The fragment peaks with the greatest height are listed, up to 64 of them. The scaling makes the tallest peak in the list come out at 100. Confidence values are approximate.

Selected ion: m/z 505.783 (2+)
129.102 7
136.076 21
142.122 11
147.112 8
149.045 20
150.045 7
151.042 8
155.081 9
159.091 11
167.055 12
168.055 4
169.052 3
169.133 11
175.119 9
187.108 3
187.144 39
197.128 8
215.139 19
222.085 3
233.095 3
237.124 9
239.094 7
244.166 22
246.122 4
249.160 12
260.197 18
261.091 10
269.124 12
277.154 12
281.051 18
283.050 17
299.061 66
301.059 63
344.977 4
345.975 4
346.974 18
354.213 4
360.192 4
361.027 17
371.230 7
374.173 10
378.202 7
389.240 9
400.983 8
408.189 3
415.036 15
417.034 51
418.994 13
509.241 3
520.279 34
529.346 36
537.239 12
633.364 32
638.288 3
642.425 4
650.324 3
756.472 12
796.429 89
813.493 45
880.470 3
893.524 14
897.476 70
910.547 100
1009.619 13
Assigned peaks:
mz,ion
147.112,y1
260.197,y2
389.240,y3
520.279,y4
633.364,y5
796.429,y6
897.476,y7
215.139,b2
378.202,b3
129.102,y1-H2O
371.230,y3-H2O
197.128,b2-H2O
360.192,b3-H2O
187.144,a2
374.173,IME internal
509.241,TYIM internal
537.239,YIME internal
136.076,Y immonium
Interpretation: ITYIMELK
Conf.: 99%
Modifications: none
Formula: C47H79N9O13S
Theoretical neutral mass: 1009.5518 Da
Explained intensity: 35%
Backbone bonds with an ion: 7 of 7

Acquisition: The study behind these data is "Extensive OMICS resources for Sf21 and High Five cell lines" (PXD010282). Species listed for the study: Spodoptera frugiperda and Trichoplusia ni. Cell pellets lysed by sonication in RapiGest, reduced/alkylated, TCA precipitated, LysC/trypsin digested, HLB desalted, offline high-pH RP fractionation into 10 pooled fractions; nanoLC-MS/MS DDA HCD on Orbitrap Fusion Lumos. Conditions of this sample: strain: High Five; material: cells; extract: tryptic peptides, high pH reversed-phase prefractionated; method: MaxQuant Andromeda peak list, HCD FTMS. Proteins were cut into peptides with trypsin. Fragment m/z values are singly charged equivalents where a charge could be assigned, and as recorded otherwise.